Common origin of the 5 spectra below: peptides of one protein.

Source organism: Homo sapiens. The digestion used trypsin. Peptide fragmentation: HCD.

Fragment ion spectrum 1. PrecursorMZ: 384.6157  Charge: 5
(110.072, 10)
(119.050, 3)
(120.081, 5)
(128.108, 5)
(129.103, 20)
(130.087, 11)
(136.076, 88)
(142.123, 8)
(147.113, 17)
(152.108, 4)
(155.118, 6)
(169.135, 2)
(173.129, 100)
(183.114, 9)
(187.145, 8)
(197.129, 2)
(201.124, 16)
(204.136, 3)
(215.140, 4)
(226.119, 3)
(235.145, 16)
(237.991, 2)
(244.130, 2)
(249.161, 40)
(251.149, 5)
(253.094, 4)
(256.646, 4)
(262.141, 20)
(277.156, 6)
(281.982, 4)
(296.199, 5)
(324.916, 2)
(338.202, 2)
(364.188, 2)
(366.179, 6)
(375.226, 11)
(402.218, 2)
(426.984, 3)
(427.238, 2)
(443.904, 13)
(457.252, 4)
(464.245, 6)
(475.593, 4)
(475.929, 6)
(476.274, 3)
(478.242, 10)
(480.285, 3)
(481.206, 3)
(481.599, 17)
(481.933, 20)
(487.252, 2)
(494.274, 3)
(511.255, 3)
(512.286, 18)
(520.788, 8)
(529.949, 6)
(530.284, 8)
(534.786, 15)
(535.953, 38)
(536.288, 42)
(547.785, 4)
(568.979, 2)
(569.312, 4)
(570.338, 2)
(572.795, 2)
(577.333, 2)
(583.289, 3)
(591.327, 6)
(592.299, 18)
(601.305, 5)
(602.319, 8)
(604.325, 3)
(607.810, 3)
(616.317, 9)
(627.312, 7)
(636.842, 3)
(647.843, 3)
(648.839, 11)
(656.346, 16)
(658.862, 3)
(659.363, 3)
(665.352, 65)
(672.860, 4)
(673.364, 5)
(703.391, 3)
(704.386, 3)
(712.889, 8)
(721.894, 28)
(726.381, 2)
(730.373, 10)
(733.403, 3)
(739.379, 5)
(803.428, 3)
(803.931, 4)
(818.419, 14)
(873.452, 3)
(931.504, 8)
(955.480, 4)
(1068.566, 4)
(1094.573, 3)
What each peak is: 147.113 y1; 262.141 y2; 375.226 y3; 512.286 y4; 256.646 y4^2; 627.312 y5; 726.381 y6; 873.452 y7; 572.795 y9^2; 636.842 y10^2; 665.352 y11^2; 443.904 y11^3; 721.894 y12^2; 481.599 y12^3; 803.428 y13^2; 535.953 y13^3; 568.979 y14^3; 215.140 b2; 704.386 b12^2; 129.103 y1-18; 130.087 y1-17; 244.130 y2-18; 494.274 y4-18; 656.346 y11-18^2; 712.889 y12-18^2; 197.129 b2-18; 296.199 b3-18; 187.145 a2; 173.129 internal TV-28; 183.114 internal TV-18; 201.124 internal TV; 249.161 internal YL-28; 251.149 internal HL; 253.094 internal DH; 277.156 internal YL; 364.188 internal TVY; 366.179 internal DHL; 457.252 internal GKRD; 481.206 internal DHLD; 110.072 Imm-H; 120.081 Imm-F; 136.076 Imm-Y; 481.933 y12^3 13C; 536.288 y13^3 13C; 569.312 y14^3 13C; 803.931 y13^2 13C
Proposed peptide: LTVYLGKRDFVDHLDK [99%]

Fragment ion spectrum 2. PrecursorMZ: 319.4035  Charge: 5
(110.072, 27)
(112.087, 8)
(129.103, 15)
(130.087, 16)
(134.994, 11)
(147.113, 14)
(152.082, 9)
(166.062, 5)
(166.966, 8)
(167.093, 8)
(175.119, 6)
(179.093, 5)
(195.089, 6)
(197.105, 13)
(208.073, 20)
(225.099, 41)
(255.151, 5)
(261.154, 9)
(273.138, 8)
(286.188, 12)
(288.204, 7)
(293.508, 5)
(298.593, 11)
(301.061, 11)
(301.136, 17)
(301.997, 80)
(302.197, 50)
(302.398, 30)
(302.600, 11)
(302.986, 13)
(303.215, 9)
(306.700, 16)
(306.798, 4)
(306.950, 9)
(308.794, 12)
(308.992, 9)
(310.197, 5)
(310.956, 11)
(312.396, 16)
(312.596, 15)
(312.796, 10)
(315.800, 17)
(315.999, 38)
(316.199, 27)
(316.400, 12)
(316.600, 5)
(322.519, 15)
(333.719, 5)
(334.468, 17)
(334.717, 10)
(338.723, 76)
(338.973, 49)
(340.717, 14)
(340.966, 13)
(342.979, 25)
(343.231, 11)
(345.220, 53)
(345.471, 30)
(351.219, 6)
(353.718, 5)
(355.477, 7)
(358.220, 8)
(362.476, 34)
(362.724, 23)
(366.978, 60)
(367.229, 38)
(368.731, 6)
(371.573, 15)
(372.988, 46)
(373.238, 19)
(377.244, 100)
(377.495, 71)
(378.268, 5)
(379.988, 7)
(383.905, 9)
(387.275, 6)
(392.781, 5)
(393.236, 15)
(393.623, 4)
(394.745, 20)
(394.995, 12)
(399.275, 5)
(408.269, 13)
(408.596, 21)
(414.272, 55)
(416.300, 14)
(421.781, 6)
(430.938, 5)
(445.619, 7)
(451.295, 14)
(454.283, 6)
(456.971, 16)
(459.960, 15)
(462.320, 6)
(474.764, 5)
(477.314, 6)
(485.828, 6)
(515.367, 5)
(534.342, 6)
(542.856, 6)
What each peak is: 147.113 y1; 303.215 y2; 416.300 y3; 515.367 y4; 392.781 y6^2; 485.828 y8^2; 542.856 y9^2; 414.272 y10^3; 456.971 y11^3; 301.997 y12^5; 225.099 b2; 255.151 b4^2; 322.519 b8^3; 393.236 b10^3; 129.103 y1-18; 130.087 y1-17; 286.188 y2-17; 399.275 y3-17; 477.314 y8-17^2; 534.342 y9-17^2; 474.764 b8-17^2; 197.105 a2; 315.800 p-18^5; 315.999 p-17^5; 110.072 Imm-H; 112.087 Imm-R-17; 302.197 y12^5 13C; 302.398 y12^5 13C2; 302.600 y12^5 13C3; 316.199 p-17^5 13C; 316.400 p-17^5 13C2; 316.600 p-17^5 13C3
Proposed peptide: SHKRNSVRLVIRK [99%]

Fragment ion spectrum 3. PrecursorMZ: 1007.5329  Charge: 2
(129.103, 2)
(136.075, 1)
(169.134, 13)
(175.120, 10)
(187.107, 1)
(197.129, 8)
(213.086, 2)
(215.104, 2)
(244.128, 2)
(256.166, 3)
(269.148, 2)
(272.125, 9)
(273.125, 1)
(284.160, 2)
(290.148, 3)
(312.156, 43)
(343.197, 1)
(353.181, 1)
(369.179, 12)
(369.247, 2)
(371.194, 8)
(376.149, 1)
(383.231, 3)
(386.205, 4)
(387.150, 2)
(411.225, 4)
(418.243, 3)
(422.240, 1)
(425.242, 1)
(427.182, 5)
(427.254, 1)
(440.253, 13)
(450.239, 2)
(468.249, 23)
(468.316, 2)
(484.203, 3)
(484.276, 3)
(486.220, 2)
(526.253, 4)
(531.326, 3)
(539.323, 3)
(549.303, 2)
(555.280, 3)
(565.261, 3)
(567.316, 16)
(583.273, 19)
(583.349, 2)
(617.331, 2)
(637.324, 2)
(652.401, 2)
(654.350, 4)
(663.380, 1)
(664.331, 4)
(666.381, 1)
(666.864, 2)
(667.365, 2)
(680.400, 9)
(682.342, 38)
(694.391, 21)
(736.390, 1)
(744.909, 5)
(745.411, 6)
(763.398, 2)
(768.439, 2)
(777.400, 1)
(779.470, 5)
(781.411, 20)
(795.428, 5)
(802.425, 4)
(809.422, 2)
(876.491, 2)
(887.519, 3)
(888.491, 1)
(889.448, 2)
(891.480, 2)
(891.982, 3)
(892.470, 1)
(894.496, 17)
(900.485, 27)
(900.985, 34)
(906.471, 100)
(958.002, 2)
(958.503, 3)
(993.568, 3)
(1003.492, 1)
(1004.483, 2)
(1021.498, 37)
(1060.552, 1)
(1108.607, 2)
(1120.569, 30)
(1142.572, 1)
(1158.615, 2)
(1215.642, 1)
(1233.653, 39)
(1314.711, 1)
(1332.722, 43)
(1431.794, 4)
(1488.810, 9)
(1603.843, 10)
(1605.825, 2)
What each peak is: 175.120 y1; 290.148 y2; 418.243 y3; 531.326 y4; 694.391 y5; 809.422 y6; 906.471 y7; 1021.498 y8; 1120.569 y9; 1233.653 y10; 617.331 y10^2; 1332.722 y11; 666.864 y11^2; 1431.794 y12; 1488.810 y13; 744.909 y13^2; 1603.843 y14; 802.425 y14^2; 900.485 y16^2; 958.002 y17^2; 215.104 b2; 312.156 b3; 411.225 b4; 526.253 b5; 583.273 b6; 682.342 b7; 781.411 b8; 894.496 b9; 993.568 b10; 889.448 y7-17; 1003.492 y8-18; 1215.642 y10-18; 1314.711 y11-18; 736.390 y13-17^2; 891.480 y16-18^2; 565.261 b6-18; 664.331 b7-18; 763.398 b8-18; 876.491 b9-18; 187.107 a2; 284.160 a3; 383.231 a4; 555.280 a6; 654.350 a7; 169.134 internal PV-28; 197.129 internal PV; 213.086 internal DP; 244.128 internal KD; 256.166 internal GVV; 272.125 internal VDG; 369.179 internal PVDG; 371.194 internal VDGV; 376.149 internal PDY; 425.242 internal LVDP; 427.182 internal DPVD; 427.254 internal VLVD; 468.249 internal PVDGV; 567.316 internal PVDGVV; 136.075 Imm-Y; 667.365 y11^2 13C; 745.411 y13^2 13C; 891.982 y16-18^2 13C; 900.985 y16^2 13C; 958.503 y17^2 13C
Proposed peptide: VDPVDGVVLVDPDYLKDR [99%]

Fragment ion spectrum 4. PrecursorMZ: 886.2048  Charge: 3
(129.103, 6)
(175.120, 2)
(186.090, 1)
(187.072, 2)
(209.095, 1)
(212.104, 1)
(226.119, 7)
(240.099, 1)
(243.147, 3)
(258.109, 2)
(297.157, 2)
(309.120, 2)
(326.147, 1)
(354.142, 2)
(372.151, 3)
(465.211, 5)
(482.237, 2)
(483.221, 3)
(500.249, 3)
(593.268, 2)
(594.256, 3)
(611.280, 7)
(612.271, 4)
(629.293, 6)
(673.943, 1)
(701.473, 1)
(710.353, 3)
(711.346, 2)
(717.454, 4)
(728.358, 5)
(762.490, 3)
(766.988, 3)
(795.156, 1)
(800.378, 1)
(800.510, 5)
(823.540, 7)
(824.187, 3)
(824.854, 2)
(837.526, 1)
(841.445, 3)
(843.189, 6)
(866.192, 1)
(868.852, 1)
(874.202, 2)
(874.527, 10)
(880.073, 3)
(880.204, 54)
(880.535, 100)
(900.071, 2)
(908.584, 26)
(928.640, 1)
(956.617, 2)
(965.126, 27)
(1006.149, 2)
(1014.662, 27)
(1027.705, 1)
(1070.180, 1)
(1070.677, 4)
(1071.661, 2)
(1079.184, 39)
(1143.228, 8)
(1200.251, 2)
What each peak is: 175.120 y1; 701.473 y6; 928.640 y8; 1027.705 y9; 673.943 y11^2; 717.454 y12^2; 766.988 y13^2; 880.073 y15^2; 908.584 y16^2; 965.126 y17^2; 1014.662 y18^2; 1079.184 y19^2; 1143.228 y20^2; 1200.251 y21^2; 800.510 y21^3; 824.187 y22^3; 843.189 y23^3; 187.072 b2; 258.109 b3; 372.151 b4; 500.249 b5; 629.293 b6; 728.358 b7; 841.445 b8; 900.071 y16-17^2; 956.617 y17-17^2; 1006.149 y18-17^2; 1070.180 y19-18^2; 1070.677 y19-17^2; 240.099 b3-18; 354.142 b4-18; 482.237 b5-18; 483.221 b5-17; 611.280 b6-18; 612.271 b6-17; 710.353 b7-18; 880.204 p-18^3; 880.535 p-17^3; 186.090 internal AN; 243.147 internal NK
Proposed peptide: EGANKEVLGILVSYRVKVKLVVSR [99%]

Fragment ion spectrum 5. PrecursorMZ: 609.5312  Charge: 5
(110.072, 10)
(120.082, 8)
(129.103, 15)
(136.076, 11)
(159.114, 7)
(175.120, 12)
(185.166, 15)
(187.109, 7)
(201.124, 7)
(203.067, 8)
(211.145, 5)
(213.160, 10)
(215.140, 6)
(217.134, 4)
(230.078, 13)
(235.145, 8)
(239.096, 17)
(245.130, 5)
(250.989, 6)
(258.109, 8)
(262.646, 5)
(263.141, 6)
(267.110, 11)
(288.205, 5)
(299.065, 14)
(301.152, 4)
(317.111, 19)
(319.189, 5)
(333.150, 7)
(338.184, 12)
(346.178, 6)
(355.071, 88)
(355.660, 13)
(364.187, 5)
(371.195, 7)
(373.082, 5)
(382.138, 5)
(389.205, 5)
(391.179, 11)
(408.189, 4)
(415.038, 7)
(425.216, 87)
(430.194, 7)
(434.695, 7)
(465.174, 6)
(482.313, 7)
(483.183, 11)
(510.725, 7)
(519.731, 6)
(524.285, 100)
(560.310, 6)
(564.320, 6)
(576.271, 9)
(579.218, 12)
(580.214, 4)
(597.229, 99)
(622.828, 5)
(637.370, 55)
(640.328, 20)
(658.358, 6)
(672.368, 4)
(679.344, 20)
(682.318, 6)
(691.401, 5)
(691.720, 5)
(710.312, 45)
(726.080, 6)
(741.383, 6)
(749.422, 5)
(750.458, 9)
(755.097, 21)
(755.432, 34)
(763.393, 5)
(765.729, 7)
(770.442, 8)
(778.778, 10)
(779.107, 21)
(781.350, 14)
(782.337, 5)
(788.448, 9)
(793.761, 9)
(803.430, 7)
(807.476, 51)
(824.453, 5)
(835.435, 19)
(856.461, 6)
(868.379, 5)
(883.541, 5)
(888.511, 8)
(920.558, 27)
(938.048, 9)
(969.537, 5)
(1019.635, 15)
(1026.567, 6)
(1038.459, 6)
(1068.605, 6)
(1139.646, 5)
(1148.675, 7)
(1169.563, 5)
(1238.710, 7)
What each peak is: 175.120 y1; 338.184 y2; 425.216 y3; 524.285 y4; 262.646 y4^2; 637.370 y5; 319.189 y5^2; 750.458 y6; 807.476 y7; 920.558 y8; 1019.635 y9; 1148.675 y10; 824.453 y15^2; 888.511 y16^2; 938.048 y17^2; 726.080 y20^3; 755.097 y21^3; 778.778 y22^3; 969.537 y27^3; 267.110 b2; 382.138 b3; 483.183 b4; 597.229 b5; 710.312 b6; 355.660 b6^2; 781.350 b7; 391.179 b7^2; 868.379 b8; 434.695 b8^2; 1169.563 b11; 763.393 b14^2; 408.189 y3-17; 465.174 b4-18; 579.218 b5-18; 1038.459 b10-18; 519.731 b10-18^2; 576.271 b11-18^2; 682.318 a6; 159.114 internal VS-28; 185.166 internal IV-28; 187.109 internal VS; 213.160 internal IV; 215.140 internal TI; 258.109 internal EGA; 389.205 internal SSTI; 110.072 Imm-H; 136.076 Imm-Y; 755.432 y21^3 13C; 779.107 y22^3 13C
Proposed peptide: HEDTNLASSTIVKEGANKEVLGILVSYR [99%]

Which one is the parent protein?
Beta-arrestin-2 (ARRB2, P32121).

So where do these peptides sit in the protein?
LTVYLGKRDFVDHLDK (19-34), VDPVDGVVLVDPDYLKDR (35-52), SHKRNSVRLVIRK (159-171), HEDTNLASSTIVKEGANKEVLGILVSYR (296-323), EGANKEVLGILVSYRVKVKLVVSR (309-332).

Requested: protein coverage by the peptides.
covered=84; length=409 residues; coverage=21%